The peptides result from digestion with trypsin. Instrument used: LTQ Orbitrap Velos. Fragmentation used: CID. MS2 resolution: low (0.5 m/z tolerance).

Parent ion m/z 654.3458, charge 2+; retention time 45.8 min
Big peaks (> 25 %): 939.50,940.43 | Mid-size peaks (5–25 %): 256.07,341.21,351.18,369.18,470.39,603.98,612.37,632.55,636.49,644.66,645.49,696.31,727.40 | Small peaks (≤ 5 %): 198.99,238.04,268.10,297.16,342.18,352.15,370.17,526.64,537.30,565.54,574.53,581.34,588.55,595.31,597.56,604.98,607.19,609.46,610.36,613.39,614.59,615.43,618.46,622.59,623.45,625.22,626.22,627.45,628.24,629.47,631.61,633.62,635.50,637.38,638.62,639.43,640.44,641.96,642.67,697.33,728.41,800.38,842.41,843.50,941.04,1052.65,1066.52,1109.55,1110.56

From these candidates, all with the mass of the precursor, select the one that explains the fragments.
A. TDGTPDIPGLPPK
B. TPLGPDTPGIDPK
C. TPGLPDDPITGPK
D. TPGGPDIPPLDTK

C, namely TPGLPDDPITGPK. Tally of matched b and y ions: 2 for A, 10 for B, 14 for C and 7 for D.

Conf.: confident, 99%
Annotation: 612.37 = y6, 727.40 = y7 +D, 842.41 = y8 +D, 939.50 = y9 +P, 470.39 = y9^2, 1109.55 = y11 +GL, 603.98 = y12^2 +P, 198.99 = b2 +TP, 256.07 = b3 +G, 369.18 = b4 +L, 581.34 = b6 +PD, 696.31 = b7 +D, 238.04 = b3-H2O, 351.18 = b4-H2O, 341.21 = a4, 645.49 = precursor-H2O^2, 352.15 = b4-H2O iso1, 370.17 = b4 iso1, 613.39 = y6 iso1, 697.33 = b7 iso1, 728.41 = y7 iso1, 843.50 = y8 iso1, 940.43 = y9 iso1, 1110.56 = y11 iso1